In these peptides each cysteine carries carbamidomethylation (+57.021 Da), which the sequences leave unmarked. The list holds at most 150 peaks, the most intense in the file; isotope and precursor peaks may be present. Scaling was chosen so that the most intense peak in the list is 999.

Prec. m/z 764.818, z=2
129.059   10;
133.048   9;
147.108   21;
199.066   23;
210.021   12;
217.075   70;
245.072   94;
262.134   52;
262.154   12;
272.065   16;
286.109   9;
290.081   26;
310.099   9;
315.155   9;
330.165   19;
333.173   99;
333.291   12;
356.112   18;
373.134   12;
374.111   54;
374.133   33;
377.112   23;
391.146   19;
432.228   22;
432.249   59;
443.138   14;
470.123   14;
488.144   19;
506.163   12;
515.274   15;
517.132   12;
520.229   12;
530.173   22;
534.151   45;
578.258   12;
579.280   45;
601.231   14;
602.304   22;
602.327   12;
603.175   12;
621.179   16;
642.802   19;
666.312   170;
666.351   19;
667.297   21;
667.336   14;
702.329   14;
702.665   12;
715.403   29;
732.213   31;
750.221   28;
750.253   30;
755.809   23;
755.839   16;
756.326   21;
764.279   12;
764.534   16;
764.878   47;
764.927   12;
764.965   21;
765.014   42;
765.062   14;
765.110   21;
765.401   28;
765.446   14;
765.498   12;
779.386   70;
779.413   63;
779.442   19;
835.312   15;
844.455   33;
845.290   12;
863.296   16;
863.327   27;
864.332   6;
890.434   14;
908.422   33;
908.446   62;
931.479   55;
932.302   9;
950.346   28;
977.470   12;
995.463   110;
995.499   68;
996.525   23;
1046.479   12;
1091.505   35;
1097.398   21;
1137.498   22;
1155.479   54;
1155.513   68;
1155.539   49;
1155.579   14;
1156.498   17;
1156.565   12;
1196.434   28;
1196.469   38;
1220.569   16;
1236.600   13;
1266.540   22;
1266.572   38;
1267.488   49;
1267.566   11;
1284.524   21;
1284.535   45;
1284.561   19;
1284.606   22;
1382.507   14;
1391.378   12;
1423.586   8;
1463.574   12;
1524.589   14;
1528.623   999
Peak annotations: y3 +ADK at 333.173 | y4 +V at 432.249 | y5 +M(ox) at 579.280 | y6 +S at 666.312 | y7 +L at 779.386 | y8 +E at 908.446 | y9 +S at 995.463 | y10 +C at 1155.513 | y10²⁺ at 578.258 | y11 +E at 1284.535 | b2 +DE at 245.072 | b4 +EC at 534.151 | b5 +S at 621.179 | b6 +E at 750.221 | b7 +L at 863.296 | b8 +S at 950.346 | b9 +M(ox) at 1097.398 | b10 +V at 1196.434 | b11 +A at 1267.488 | b12 +D at 1382.507 | y7-CH4SO at 715.403 | y8-H2O at 890.434 | y9-H2O at 977.470 | y10-CH4SO at 1091.505 | y10-H2O at 1137.498 | y11-H2O at 1266.540 | b3-H2O at 356.112 | b5-H2O at 603.175 | b6-H2O at 732.213 | b7-H2O at 845.290 | a7 at 835.312 | prec-H2O²⁺ at 755.809 | internal SEL at 330.165 | internal ECS at 377.112
Peptide call: DEECSELSM(ox)VADK 99%
Explained intensity: 33% | Backbone bonds with an ion: 11 of 12 | Residues whose order the peaks leave open: D1-E2

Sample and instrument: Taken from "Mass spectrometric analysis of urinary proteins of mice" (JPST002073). Source organism: Mus musculus. Mouse urinary proteins analysed by semiquantitative LC-MS/MS on a TripleTOF 5600. The sample: material: urine. The enzyme used for digestion was trypsin. Source instrument: TripleTOF 5600.